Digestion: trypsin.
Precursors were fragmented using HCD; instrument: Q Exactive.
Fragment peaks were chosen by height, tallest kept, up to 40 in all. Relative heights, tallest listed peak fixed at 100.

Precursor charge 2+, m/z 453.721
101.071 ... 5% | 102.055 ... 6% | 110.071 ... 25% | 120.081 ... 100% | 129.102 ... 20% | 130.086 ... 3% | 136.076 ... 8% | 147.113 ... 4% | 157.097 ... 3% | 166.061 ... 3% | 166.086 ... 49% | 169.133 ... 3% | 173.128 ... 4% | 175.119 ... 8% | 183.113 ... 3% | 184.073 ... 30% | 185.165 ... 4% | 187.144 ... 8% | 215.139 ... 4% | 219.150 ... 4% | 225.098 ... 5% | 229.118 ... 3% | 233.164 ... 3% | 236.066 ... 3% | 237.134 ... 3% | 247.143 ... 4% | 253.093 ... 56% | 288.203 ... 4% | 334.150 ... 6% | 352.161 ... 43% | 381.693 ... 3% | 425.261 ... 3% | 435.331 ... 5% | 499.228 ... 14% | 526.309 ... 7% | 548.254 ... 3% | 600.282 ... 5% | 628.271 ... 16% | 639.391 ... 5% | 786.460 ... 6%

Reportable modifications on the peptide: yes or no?
Negative.

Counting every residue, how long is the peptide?
It contains 7 residues.

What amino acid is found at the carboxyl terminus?
Phenylalanine [F].

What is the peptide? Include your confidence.
DHVFEIF (95%)

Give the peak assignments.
[(120.08, "immonium F"), (253.09, "b2"), (166.09, "y1"), (352.16, "b3"), (110.07, "immonium H"), (628.27, "b5"), (499.23, "b4"), (102.06, "immonium E"), (334.15, "b3-H2O"), (225.10, "a2"), (247.14, "internal VF"), (219.15, "internal VF-CO"), (237.13, "internal HV")]

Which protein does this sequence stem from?
LD23870p (RnpS1, Q9VHC0), residues 233 to 239.

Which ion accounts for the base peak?
Peak m/z 120.081 -> immonium F: the immonium ion of phenylalanine.